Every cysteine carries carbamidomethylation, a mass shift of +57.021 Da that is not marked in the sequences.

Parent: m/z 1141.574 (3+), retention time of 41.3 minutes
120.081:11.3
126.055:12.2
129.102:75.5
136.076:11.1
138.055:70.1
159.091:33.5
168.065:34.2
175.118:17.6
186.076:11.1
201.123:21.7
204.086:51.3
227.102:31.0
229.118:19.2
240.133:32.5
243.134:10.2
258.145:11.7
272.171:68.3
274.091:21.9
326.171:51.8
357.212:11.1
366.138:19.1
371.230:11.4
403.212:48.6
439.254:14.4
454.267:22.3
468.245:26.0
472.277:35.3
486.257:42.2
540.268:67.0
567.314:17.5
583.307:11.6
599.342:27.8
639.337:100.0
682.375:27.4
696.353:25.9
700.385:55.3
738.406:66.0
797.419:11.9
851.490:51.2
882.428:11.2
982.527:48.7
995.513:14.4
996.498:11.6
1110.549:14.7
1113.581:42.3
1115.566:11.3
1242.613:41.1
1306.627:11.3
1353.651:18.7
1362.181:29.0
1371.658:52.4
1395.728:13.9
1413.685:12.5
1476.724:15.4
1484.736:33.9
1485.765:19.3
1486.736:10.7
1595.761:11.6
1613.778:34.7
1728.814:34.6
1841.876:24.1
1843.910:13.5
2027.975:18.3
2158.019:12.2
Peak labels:
175.118 → y1 +R
272.171 → y2 +P
403.212 → y3 +M
540.268 → y4 +H
639.337 → y5 +V
738.406 → y6 +V
851.490 → y7 +L
982.527 → y8 +M
1113.581 → y9 +M
1242.613 → y10 +E
1371.658 → y11 +E
1484.736 → y12 +L
1613.778 → y13 +E
1728.814 → y14 +D
1841.876 → y15 +L
2027.975 → y16 +W
1362.181 → y22(2+)
229.118 → b2 +VE
357.212 → b3 +K
486.257 → b4 +E
599.342 → b5 +L
700.385 → b6 +T
1395.728 → b12
1353.651 → y11-H2O
1595.761 → y13-H2O
468.245 → b4-H2O
682.375 → b6-H2O
201.123 → a2
227.102 → internal PE
240.133 → internal EK-H2O
243.134 → internal EL
258.145 → internal EK
326.171 → internal PEV
371.230 → internal KEL
439.254 → internal PEVL
472.277 → internal KELT
567.314 → internal PEVLQ
696.353 → internal PEVLQE
159.091 → immonium W
Top hit: VEKELTPEVLQEWLDELEEMMLVVHMPR - 99%
Molecular formula: C152H244N36O47S3
Monoisotopic mass: 3421.6972 Da
Share of listed intensity explained: 72%
Bond coverage: 21 of 27
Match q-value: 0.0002
Protein match: Antithrombin-III (SERPINC1, P01008)
Residues: 327-354
Observed mass: 3421.700 Da

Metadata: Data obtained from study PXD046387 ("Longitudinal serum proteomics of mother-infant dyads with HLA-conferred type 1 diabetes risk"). Taxon: Homo sapiens. Serum proteomes were profiled longitudinally in mother-infant dyads with HLA-conferred type 1 diabetes susceptibility, where infants were weaned to extensively hydrolyzed or regular infant formula. Maternal samples were taken in pregnancy, at delivery and postpartum, and infant samples from cord blood onward, to study feeding effects, dyad correlations and perinatal and age-related changes. Sample conditions: material: serum; clinical group: HLA-conferred type 1 diabetes risk; time: time of delivery. enzyme=trypsin. Tandem mass spectra were obtained on Q Exactive HF by means of HCD fragmentation.